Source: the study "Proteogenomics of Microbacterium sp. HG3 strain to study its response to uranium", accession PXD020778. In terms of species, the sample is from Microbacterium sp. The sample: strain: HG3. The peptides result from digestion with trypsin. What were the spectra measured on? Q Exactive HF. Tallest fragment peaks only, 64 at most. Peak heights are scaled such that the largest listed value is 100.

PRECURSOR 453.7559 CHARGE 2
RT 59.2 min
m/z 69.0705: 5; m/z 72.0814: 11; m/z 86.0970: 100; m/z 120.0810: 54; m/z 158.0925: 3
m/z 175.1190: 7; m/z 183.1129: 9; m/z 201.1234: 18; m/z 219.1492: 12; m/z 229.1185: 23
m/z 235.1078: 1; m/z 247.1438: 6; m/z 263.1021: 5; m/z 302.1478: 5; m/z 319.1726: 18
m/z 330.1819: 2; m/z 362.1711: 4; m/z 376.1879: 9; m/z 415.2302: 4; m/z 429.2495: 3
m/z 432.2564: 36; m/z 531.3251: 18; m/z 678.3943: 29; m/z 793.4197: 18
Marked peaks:
ion	m/z
imm. V	72.0814
imm. L/I	86.0970
imm. F	120.0810
y1-NH3	158.0925
y1	175.1190
a2	201.1234
internal FV-CO	219.1492
b2	229.1185
internal DF-CO	235.1078
internal FV	247.1438
internal DF	263.1021
y3-NH3	302.1478
y3	319.1726
internal DFV	362.1711
b3	376.1879
y4-NH3	415.2302
y4	432.2564
y5	531.3251
y6	678.3943
y7	793.4197
Shortlist:
* IDFVLGSR (confidence 99%)
PTMs: none
Molecular formula: C41H67N11O12
Matched intensity: 95%
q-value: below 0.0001
Order not fixed by the main ion series: G6-S7